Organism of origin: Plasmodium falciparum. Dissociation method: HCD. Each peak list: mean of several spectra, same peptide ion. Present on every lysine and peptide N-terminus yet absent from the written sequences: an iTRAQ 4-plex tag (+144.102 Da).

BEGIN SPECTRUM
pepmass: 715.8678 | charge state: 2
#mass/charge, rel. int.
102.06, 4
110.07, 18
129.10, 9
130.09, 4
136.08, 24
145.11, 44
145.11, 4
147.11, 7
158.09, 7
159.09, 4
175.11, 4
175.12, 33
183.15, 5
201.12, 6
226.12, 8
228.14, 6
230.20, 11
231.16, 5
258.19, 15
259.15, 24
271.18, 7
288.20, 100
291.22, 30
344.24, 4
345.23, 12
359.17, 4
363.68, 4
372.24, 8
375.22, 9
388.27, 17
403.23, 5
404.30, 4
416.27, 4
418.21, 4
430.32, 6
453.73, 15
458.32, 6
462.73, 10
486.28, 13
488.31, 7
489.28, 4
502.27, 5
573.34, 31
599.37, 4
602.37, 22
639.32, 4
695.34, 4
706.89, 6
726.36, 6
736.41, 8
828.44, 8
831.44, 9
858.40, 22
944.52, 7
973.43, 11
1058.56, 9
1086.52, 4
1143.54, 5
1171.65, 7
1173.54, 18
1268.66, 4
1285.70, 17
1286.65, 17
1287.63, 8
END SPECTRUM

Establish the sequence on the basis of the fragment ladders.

The precursor at m/z 715.8678, charge 2+, has a neutral mass of 1429.721 Da.

The y series is read from the C-terminus and starts from water plus a proton (19.018):
y1 175.12: +156.10 = R
y2 288.20: +113.08 = L/I
y3 403.23: +115.03 = D
y5 695.34: +292.11 = a mass that would fit E + Y
y6 858.40: +163.06 = Y
y7 973.43: +115.03 = D
y8 1086.52: +113.09 = L/I
y9 1173.54: +87.02 = S
MH+ - last y ion: 257.19 = L/I with the terminal +144.10

b series from the N-terminal end, starting value H+ (1.007):
b1 258.19: +257.18 = L/I with the terminal +144.10
b2 345.23: +87.04 = S
b3 458.32: +113.09 = L/I
b4 573.34: +115.02 = D
b5 736.41: +163.07 = Y
b(n) 1143.54: +407.13 = residues left unassigned
Step from the final b ion to the whole peptide (MH+ - H2O): 269.18 = a mass that would fit L/I + R

That gives LSLDY{292.11}DLR; these steps do not settle the rest. L stands for leucine or isoleucine, which have the same mass.

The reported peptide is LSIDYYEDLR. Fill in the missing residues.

YE accounts for the 292.11 gap (calc. 292.106).
Peptide mass: 1429.721 Da (calculated).

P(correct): 99%
Peak assignments: imm(E) at 102.06, imm(Y) at 136.08, intact tag at 145.11, y1-NH3 at 158.09, y1 at 175.12, int(SI) at 201.12, a1 at 230.20, b1 at 258.19, y2-NH3 at 271.18, y2 at 288.20, b2 at 345.23, y3 at 403.23, a3 at 430.32, b3 at 458.32, b4 at 573.34, y5 at 695.34, b5 at 736.41, y6 at 858.40, y7 at 973.43, y8 at 1086.52, b8 at 1143.54, y9 at 1173.54